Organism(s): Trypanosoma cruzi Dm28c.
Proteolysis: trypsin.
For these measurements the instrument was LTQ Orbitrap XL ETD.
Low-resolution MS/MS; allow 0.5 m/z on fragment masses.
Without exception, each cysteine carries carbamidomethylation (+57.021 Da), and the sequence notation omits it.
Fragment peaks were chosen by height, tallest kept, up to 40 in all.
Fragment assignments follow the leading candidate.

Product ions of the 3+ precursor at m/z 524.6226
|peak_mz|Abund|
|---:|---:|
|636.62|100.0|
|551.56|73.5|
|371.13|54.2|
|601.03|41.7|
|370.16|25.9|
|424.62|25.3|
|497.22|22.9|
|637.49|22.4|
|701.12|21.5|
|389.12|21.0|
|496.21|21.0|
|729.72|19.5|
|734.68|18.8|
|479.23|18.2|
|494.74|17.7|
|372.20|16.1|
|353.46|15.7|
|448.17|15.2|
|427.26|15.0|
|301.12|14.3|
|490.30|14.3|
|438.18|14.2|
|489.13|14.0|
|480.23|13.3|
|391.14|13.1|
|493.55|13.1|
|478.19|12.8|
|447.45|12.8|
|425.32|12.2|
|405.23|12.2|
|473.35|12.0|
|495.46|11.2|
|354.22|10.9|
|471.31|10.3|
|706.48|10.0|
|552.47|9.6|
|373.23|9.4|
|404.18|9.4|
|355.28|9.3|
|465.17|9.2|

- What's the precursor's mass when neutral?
  Take the m/z, subtract 1.00728, multiply what remains by 3, and you get 1570.846 Da.

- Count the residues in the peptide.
  14 residues.

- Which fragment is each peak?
  301.12 = b3 | 371.13 = b7 2+ | 471.31 = y4 or b5 | 494.74 = y8 2+ | 551.56 = y9 2+ or b10 2+ | 601.03 = y10 2+ | 636.62 = y11 2+ | 701.12 = y12 2+ | 729.72 = y13 2+

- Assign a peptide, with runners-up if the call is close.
  NGEAVIRPYTPINK [almost certain]

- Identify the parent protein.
  NADH-cytochrome b5 reductase (TCDM_02568, V5BVT5), residues 82 to 95.

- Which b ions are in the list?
  b3 and b7.

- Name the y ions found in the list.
  y8, y10, y11, y12 and y13.

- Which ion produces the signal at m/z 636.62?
  At m/z 636.62 the ion is y11 2+, which denotes the last 11 residues (AVIRPYTPINK), charge 2+.